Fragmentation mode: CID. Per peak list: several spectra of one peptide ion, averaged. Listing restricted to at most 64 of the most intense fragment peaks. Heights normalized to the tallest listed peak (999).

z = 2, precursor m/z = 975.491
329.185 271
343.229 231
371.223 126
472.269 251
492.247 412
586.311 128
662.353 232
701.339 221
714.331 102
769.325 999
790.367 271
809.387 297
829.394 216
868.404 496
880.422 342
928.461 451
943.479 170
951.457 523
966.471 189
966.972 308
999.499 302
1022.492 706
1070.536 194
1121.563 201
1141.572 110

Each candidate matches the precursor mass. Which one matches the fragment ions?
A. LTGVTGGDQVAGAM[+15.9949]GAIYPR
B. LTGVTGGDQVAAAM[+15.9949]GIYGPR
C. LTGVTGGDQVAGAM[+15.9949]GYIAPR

Final answer: B, LTGVTGGDQVAAAM[+15.9949]GIYGPR.

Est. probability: 99%
Assigned peaks: 329.185 = y3 | 343.229 = a4 | 371.223 = b4 | 472.269 = b5 | 492.247 = y4 | 586.311 = b7 | 662.353 = y6 | 701.339 = b8 | 790.367 = y16²⁺ | 809.387 = y7 | 829.394 = b9 | 868.404 = y18²⁺ | 880.422 = y8 | 928.461 = b10 | 943.479 = precursor-CH4SO²⁺ | 951.457 = y9 | 966.471 = precursor-H2O²⁺ | 966.972 = precursor-NH3²⁺ | 999.499 = b11 | 1022.492 = y10 | 1070.536 = b12 | 1121.563 = y11 | 1141.572 = b13